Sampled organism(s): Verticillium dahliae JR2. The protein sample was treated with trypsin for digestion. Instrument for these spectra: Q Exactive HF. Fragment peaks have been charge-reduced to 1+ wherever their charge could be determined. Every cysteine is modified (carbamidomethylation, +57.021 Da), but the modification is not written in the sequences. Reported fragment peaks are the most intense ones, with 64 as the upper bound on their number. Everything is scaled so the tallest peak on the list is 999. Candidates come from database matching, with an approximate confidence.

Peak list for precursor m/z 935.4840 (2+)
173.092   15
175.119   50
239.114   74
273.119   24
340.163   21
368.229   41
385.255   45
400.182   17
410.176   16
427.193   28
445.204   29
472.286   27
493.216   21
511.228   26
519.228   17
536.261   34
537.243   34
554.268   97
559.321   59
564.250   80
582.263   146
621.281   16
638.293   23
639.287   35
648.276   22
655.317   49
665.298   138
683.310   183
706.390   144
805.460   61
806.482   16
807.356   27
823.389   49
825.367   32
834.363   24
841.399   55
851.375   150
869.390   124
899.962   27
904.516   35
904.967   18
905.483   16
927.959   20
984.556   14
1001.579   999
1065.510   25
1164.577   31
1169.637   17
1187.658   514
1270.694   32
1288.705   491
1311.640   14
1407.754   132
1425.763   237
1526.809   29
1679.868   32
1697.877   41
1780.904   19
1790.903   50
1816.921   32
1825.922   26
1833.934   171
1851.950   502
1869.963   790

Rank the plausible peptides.
ATGNTHTWPVVFSSPIR (99%)

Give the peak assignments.
y1 175.12; y3 385.26; y4 472.29; y5 559.32; y6 706.39; y7 805.46; y9 1001.58; y10 1187.66; y11 1288.71; y12 1425.76; y13 1526.81; y15 1697.88; y16++ 899.96; b2 173.09; b5 445.20; b6 582.26; b7 683.31; b8 869.39; b10 1065.51; b11 1164.58; b12 1311.64; y3-NH3 368.23; y9-NH3 984.56; y10-H2O 1169.64; y11-H2O 1270.69; y12-H2O 1407.75; y15-H2O 1679.87; y16-H2O 1780.90; b5-H2O 427.19; b6-H2O 564.25; b7-H2O 665.30; b8-H2O 851.38; a6 554.27; a7 655.32; a8 841.40; prec 1869.96; int TH 239.11; int TGN 273.12; int THT 340.16; int GNTH 410.18

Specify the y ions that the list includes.
y1, y3, y4, y5, y6, y7, y9, y10, y11, y12, y13, y15 and y16.

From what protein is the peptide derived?
Large ribosomal subunit protein uL4 C-terminal domain-containing protein (BJF96_g1347, A0AA44WRC8), residues 935 to 951; it is shared, with other genes numbering 1.